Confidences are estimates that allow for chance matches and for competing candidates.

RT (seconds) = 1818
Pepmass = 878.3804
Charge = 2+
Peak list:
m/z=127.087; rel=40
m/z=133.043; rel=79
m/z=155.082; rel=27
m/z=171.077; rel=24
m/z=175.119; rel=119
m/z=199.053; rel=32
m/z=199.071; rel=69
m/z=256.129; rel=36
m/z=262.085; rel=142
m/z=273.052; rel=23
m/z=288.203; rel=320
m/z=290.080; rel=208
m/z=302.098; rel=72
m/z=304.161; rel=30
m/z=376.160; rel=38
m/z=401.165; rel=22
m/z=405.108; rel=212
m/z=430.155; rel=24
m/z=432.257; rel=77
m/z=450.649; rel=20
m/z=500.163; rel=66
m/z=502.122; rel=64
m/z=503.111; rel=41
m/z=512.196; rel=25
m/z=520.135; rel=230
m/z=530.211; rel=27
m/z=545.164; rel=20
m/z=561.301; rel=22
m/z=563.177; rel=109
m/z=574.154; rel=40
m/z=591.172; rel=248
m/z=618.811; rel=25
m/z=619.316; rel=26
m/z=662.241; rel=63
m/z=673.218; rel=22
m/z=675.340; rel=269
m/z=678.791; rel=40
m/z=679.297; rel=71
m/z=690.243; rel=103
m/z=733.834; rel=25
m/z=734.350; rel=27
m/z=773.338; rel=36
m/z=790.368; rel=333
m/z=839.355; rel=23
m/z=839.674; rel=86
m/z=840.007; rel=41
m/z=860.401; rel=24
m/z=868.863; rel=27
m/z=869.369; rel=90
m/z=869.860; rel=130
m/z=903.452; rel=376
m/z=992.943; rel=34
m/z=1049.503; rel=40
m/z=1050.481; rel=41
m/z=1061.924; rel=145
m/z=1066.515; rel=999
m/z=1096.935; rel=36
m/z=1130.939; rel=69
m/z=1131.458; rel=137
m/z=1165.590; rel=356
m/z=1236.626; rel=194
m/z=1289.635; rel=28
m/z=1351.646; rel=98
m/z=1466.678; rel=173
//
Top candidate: C(+57.02)EDDAVYLDNEKER, 0.99
PTMs: carbamidomethylation on C1
Calculated mass: 1754.7417 Da
Precursor error: +2.6 ppm
Intensity explained: 74%
Bond coverage: 12 of 13
Species: Homo sapiens
Precursor neutral mass: 1754.746 Da
Marked peaks: {"133.043": "a1", "175.119": "y1", "262.085": "a2", "290.080": "b2", "302.098": "DDA internal", "304.161": "y2", "401.165": "DDAV internal", "405.108": "b3", "432.257": "y3", "502.122": "b4-H2O", "520.135": "b4", "561.301": "y4", "563.177": "a5", "591.172": "b5", "618.811": "y10^2", "619.316": "y10^2 13C", "662.241": "a6", "675.340": "y5", "690.243": "b6", "733.834": "y12^2", "773.338": "y6-NH3", "790.368": "y6", "869.369": "parent-H2O^2", "869.860": "parent-NH3^2", "903.452": "y7", "1049.503": "y8-NH3", "1066.515": "y8", "1165.590": "y9", "1236.626": "y10", "1351.646": "y11", "1466.678": "y12"}

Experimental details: The specimen is from Homo sapiens. The sample: material: peripheral blood mononuclear cell nuclear extract; treatment: none (nuclear proteome); extract: nuclear extract, FASP digest; method: label-free, SAX fractionation; fraction: SAX pH 3. The peptide ions were fragmented by HCD.